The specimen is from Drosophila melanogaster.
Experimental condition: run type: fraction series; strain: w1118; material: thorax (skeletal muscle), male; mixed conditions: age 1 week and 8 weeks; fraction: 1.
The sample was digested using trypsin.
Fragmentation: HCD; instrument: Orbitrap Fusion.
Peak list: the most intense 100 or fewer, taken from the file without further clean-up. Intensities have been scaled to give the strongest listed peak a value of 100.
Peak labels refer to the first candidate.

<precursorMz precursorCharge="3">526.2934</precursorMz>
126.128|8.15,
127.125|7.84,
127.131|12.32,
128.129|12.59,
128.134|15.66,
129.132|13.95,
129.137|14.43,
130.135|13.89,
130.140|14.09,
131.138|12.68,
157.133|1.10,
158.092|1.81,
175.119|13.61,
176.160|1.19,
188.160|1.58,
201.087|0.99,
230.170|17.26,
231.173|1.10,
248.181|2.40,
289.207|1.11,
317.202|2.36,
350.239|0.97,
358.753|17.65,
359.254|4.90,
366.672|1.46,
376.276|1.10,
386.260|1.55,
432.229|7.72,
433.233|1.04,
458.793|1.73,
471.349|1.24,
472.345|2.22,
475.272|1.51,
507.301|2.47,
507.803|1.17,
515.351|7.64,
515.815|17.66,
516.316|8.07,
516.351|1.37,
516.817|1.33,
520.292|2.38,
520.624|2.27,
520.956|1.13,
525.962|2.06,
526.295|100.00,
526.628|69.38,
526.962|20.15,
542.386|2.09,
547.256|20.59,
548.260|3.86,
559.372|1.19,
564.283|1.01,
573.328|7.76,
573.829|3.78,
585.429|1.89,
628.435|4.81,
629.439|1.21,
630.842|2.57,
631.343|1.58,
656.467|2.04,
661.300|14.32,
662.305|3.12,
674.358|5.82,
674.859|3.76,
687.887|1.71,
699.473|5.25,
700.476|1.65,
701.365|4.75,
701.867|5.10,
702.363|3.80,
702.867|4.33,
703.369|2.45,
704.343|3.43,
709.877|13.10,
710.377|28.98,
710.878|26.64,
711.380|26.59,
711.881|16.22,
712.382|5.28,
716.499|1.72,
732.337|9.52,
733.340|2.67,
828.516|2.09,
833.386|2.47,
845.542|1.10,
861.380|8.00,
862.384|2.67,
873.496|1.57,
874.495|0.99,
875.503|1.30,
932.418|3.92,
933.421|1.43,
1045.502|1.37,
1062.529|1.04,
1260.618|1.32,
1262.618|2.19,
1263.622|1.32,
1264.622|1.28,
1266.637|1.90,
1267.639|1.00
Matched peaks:
175.12 → y1
716.50 → y4
358.75 → y4^2
845.54 → y5
158.09 → y1-17
515.35 → y2-17
628.44 → y3-17
699.47 → y4-17
350.24 → y4-17^2
828.52 → y5-17
709.88 → y10-17^2
520.29 → p-18^3
542.39 → internal ALK(tmt)
230.17 → intact tag
126.13 → tag reporter
127.13 → tag reporter
127.13 → tag reporter
128.13 → tag reporter
128.13 → tag reporter
129.13 → tag reporter
129.14 → tag reporter
130.14 → tag reporter
130.14 → tag reporter
131.14 → tag reporter
231.17 → intact tag 13C
359.25 → y4^2 13C
516.35 → y2-17 13C
520.62 → p-18^3 13C
520.96 → p-18^3 13C2
629.44 → y3-17 13C
700.48 → y4-17 13C
Match: (ac)-VQTTEMEALK(tmt)R
Probability: 0.85
Next best: anything else 0.15
Mods: acetylation on the N-terminus and a TMT 6/10/11-plex tag on K10 | Molecular formula: C64[13C]4H118N17[15N]O22S | Bonds covered: 3 of 10 | Observed mass: 1575.858 Da | Order not shown by the fragments: V1-M6, A8-K10